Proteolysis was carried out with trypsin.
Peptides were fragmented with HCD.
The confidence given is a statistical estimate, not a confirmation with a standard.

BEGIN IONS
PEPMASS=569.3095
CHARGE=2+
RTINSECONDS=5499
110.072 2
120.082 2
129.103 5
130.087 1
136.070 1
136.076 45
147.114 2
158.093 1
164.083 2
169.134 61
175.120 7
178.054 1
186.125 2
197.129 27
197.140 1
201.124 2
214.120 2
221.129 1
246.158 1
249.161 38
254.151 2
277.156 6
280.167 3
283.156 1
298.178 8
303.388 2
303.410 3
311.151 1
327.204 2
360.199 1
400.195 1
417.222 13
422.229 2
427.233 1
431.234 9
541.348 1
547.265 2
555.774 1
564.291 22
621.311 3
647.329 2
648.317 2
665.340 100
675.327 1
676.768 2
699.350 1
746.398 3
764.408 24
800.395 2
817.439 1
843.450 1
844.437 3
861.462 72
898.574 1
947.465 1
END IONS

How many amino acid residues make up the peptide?
Residues: 10.

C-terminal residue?
R, that is, arginine.

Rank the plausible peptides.
LYPVTFGNAR
Estimated confidence: 0.99

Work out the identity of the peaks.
[(175.120, "y1 +R"), (246.158, "y2 +A"), (360.199, "y3 +N"), (417.222, "y4 +G"), (564.291, "y5 +F"), (665.340, "y6 +T"), (764.408, "y7 +V"), (861.462, "y8 +P"), (431.234, "y8^2+"), (277.156, "b2 +LY"), (158.093, "y1-NH3"), (400.195, "y4-NH3"), (547.265, "y5-NH3"), (647.329, "y6-H2O"), (648.317, "y6-NH3"), (746.398, "y7-H2O"), (843.450, "y8-H2O"), (844.437, "y8-NH3"), (422.229, "y8-H2O^2+"), (249.161, "a2"), (169.134, "int PV-CO"), (197.129, "int PV"), (201.124, "int VT"), (280.167, "int PVT-H2O"), (298.178, "int PVT"), (120.082, "immonium F"), (136.076, "immonium Y")]

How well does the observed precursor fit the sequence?
The calculated m/z equals 569.3062; accordingly, the error equals +5.8 ppm.

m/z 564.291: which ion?
The ion y5 accounts for m/z 564.291: the last 5 residues (FGNAR), charge 1+.

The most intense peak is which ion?
The peak at m/z 665.340 belongs to y6, i.e. the last 6 residues (TFGNAR), charge 1+.